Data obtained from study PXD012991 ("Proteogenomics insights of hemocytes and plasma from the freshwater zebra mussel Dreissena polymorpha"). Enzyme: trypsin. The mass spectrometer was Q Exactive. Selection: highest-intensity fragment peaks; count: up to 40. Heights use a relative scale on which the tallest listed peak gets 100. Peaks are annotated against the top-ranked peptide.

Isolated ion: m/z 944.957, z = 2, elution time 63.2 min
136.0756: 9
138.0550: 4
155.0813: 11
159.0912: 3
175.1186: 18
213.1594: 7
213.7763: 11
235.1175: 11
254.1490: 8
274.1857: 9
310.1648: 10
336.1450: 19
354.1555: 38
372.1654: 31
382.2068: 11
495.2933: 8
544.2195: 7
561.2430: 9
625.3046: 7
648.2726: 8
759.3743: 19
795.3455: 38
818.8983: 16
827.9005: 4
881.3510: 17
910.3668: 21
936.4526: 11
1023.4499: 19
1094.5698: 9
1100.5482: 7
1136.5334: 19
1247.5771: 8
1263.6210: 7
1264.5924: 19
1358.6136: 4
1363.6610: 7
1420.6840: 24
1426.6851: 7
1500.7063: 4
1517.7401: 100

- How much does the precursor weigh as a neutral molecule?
  Evaluating 2 × (m/z − 1.00728) gives 1887.899 Da.

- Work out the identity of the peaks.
  175.1186 (y1 +R) | 561.2430 (y4 +PC[Carbamidomethyl]E) | 648.2726 (y5 +S) | 795.3455 (y6 +F) | 910.3668 (y7 +D) | 1023.4499 (y8 +I) | 1136.5334 (y9 +L) | 1264.5924 (y10 +Q) | 1363.6610 (y11 +V) | 1420.6840 (y12 +G) | 1517.7401 (y13 +P) | 759.3743 (y13(2+)) | 827.9005 (y14(2+) +H) | 372.1654 (b3 +FSH) | 625.3046 (b6 +PGV) | 1094.5698 (b10) | 544.2195 (y4-NH3) | 1247.5771 (y10-NH3) | 1500.7063 (y13-NH3) | 818.8983 (y14-H2O(2+)) | 354.1555 (b3-H2O) | 155.0813 (internal PG) | 235.1175 (internal HP) | 254.1490 (internal PGV) | 382.2068 (internal PGVQ) | 495.2933 (internal PGVQL)

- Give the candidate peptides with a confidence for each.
  1) FSHPGVQLIDFSPC[Carbamidomethyl]ER (very high, 99%)

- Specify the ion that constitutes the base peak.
  m/z 1517.7401 represents y13, namely the last 13 residues (PGVQLIDFSPCER), charge 1+.

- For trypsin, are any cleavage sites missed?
  No site was missed.

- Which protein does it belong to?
  Eukaryotic translation initiation factor 3 subunit B (DPMN_035275, A0A9D4M701), residues 258 to 273.

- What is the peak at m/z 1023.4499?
  m/z 1023.4499 is due to y8, that is, the last 8 residues (IDFSPCER), charge 1+.